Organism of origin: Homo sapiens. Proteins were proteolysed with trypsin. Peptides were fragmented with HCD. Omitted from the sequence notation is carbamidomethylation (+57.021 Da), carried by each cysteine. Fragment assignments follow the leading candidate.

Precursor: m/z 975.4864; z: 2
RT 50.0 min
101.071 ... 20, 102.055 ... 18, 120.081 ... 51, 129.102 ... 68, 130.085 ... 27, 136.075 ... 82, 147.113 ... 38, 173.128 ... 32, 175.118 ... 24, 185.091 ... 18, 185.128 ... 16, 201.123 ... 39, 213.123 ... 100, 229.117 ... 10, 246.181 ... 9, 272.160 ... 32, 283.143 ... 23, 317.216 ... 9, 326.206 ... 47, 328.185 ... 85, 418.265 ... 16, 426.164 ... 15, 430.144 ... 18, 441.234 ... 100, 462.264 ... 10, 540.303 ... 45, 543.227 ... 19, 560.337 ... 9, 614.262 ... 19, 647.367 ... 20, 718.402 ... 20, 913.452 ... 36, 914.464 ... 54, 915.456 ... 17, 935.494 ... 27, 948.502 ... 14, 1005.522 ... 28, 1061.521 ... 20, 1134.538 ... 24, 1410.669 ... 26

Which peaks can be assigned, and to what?
147.113 → y1 +K
246.181 → y2 +V
317.216 → y3 +A
418.265 → y4 +T
560.337 → y6 +AA
647.367 → y7 +S
718.402 → y8 +A
948.502 → y10 +TE
1005.522 → y11 +G
1410.669 → y14 +FEE
213.123 → b2 +[Acetyl]-AV
326.206 → b3 +L
441.234 → b4 +D
540.303 → b5 +V
129.102 → y1-H2O
130.085 → y1-NH3
185.128 → a2
201.123 → int. LD-CO
229.117 → int. LD
272.160 → int. TAV
328.185 → int. VLD
102.055 → imm E
120.081 → imm F

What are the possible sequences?
[Acetyl]-AVLDVFEEGTEASAATAVK, 0.99